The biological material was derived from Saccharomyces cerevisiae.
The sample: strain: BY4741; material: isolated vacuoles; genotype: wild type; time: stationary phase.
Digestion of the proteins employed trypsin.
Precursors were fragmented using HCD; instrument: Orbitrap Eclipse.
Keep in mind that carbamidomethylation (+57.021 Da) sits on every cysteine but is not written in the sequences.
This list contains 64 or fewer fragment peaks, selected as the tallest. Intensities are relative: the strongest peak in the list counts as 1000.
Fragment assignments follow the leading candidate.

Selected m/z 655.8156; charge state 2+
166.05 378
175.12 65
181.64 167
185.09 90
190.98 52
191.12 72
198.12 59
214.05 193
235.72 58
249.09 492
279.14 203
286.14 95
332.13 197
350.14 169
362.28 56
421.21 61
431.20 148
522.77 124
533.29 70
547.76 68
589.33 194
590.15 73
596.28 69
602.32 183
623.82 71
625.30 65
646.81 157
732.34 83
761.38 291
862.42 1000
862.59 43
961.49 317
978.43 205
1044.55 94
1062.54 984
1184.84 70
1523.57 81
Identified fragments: {"y1": 175.12, "y5": 589.33, "y7": 761.38, "y8": 862.42, "y9": 961.49, "y10": 1062.54, "b2": 249.09, "b3": 350.14, "y10-H2O++": 522.77, "y11-H2O++": 596.28, "b2-CH4SO": 185.09, "b3-CH4SO": 286.14, "b3-H2O": 332.13, "b4-H2O": 431.20, "p-CH4SO++": 623.82, "p-H2O++": 646.81}
ID: TM[+15.9949]TVTGDTLAER
Probability: 0.99
Mods: oxidation on M2; Molecular formula: C52H91N15O22S; Calculated mass: 1309.6184 Da; Precursor error: -1.3 ppm; Source protein: Dihydroxy-acid dehydratase, mitochondrial (ILV3, P39522); Neutral mass: 1309.617 Da; Cleavage: one end was not made by the enzyme; Residues whose order the peaks leave open: T1-M2, G6-D7, T8-E11